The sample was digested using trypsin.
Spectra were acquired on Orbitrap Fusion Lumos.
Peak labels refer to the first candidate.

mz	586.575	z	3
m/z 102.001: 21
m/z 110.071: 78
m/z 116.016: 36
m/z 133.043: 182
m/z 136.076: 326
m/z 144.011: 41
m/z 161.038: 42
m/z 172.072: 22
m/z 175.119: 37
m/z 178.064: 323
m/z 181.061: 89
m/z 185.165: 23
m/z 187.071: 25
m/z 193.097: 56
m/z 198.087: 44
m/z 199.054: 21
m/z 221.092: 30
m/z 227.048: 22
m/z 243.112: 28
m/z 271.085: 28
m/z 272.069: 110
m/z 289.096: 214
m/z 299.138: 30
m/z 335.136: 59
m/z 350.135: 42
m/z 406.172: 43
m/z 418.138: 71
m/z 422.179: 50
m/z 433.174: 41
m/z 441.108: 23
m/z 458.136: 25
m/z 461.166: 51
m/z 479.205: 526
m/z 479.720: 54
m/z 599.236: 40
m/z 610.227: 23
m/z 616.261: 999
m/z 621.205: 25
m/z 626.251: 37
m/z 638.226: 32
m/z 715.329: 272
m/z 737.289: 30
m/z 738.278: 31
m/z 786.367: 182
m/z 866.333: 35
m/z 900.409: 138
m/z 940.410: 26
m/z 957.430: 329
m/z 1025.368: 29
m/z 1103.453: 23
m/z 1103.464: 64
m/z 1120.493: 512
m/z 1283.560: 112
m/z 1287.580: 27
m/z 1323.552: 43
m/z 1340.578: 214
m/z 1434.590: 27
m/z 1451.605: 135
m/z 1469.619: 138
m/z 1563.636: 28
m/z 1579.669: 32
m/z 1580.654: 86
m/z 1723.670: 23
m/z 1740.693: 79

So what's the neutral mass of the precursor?
From (m/z − 1.00728) × 3 we get 1756.703 Da.

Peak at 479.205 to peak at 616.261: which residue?
Gap 137.056: histidine (H), residue mass 137.059.

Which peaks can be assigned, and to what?
175.12 y1+, 422.18 y3+, 479.21 y4+, 616.26 y5+, 715.33 y6+, 786.37 y7+, 900.41 y8+, 957.43 y9+, 1120.49 y10+, 1283.56 y11+, 1340.58 y12+, 1469.62 y13+, 289.10 b2+, 418.14 b3+, 638.23 b5+, 599.24 y5-NH3+, 940.41 y9-NH3+, 1103.46 y10-NH3+, 1323.55 y12-NH3+, 1451.61 y13-H2O+, 1579.67 y14-H2O+, 1580.65 y14-NH3+, 271.09 b2-H2O+, 272.07 b2-NH3+, 458.14 b4-NH3+, 1025.37 b9-H2O+, 133.04 a1+, 610.23 a5+, 172.07 int. GN, 187.07 int. EG, 193.10 int. GY-CO, 221.09 int. GY, 335.14 int. YGN, 350.14 int. EGY, 406.17 int. YGNA, 110.07 imm. H, 136.08 imm. Y

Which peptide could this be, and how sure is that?
C[+57.0215]QEGYYGNAVHGSC[+57.0215]R
Certainty: 0.99

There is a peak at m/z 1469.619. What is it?
You are looking at y13+ at m/z 1469.619, which corresponds to the last 13 residues (EGYYGNAVHGSCR), charge 1+.

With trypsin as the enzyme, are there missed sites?
There are none.